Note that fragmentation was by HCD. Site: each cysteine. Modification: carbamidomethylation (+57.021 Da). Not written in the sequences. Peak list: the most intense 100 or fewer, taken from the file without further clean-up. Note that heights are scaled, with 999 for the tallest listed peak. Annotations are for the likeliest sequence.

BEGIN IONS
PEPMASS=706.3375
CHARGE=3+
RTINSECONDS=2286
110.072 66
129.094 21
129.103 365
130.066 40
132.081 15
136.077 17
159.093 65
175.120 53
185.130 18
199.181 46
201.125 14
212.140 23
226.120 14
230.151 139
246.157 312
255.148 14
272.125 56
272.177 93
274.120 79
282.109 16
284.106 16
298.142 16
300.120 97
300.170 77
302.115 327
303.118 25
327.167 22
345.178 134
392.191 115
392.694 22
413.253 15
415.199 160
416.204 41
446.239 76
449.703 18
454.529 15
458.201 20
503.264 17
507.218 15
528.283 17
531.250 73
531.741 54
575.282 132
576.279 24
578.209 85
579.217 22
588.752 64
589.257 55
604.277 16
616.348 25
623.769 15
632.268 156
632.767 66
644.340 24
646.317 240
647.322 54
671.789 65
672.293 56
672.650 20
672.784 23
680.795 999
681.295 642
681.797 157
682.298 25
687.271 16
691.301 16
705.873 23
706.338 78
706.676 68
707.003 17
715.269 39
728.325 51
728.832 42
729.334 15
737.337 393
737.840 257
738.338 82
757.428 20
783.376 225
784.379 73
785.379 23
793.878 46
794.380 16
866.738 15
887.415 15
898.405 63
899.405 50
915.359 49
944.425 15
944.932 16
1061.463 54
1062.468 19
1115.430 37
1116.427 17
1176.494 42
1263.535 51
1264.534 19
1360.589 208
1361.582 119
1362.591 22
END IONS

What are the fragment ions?
mz,ion
110.072,imm H
136.077,imm Y
159.093,imm W
175.120,y_1
212.140,b_2-18
230.151,b_2
246.157,y_2
272.125,internal AEA
272.177,internal WI-28
274.120,internal DW-28
282.109,internal PSD-18
300.120,internal PSD
300.170,internal WI
302.115,internal DW
303.118,internal DW+i
327.167,b_3-18
345.178,b_3
392.191,y_7(2+)
392.694,y_7(2+)+i
413.253,internal WIL
415.199,internal DWI
416.204,internal DWI+i
446.239,y_4
449.703,y_8(2+)
528.283,internal DWIL
575.282,y_5
578.209,internal PSDYD
579.217,internal PSDYD+i
588.752,y_10(2+)
589.257,y_10(2+)+i
616.348,a_5
632.268,y_11(2+)
632.767,y_11(2+)+i
644.340,b_5
646.317,y_6
647.322,y_6+i
671.789,y_12-18(2+)
672.293,y_12-18(2+)+i
680.795,y_12(2+)
681.295,y_12(2+)+i
681.797,y_12(2+)+2i
682.298,y_12(2+)+3i
706.338,precursor(3+)
706.676,precursor(3+)+i
715.269,internal PSDYDH
728.325,y_13-18(2+)
728.832,y_13-18(2+)+i
729.334,y_13-18(2+)+2i
737.337,y_13(2+)
737.840,y_13(2+)+i
738.338,y_13(2+)+2i
757.428,b_6
783.376,y_7
784.379,y_7+i
785.379,y_7+2i
793.878,y_14(2+)
794.380,y_14(2+)+i
898.405,y_8
899.405,y_8+i
944.425,y_16(2+)
944.932,y_16(2+)+i
1061.463,y_9
1062.468,y_9+i
1176.494,y_10
1263.535,y_11
1264.534,y_11+i
1360.589,y_12
1361.582,y_12+i
1362.591,y_12+2i

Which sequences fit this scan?
1) TKDWILPSDYDHAEAEAR | near certain

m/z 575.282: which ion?
m/z 575.282 is identified as y_5, representing the last 5 residues (EAEAR), charge 1+.

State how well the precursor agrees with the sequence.
The calculated m/z equals 706.3360; accordingly, the error equals +2.1 ppm.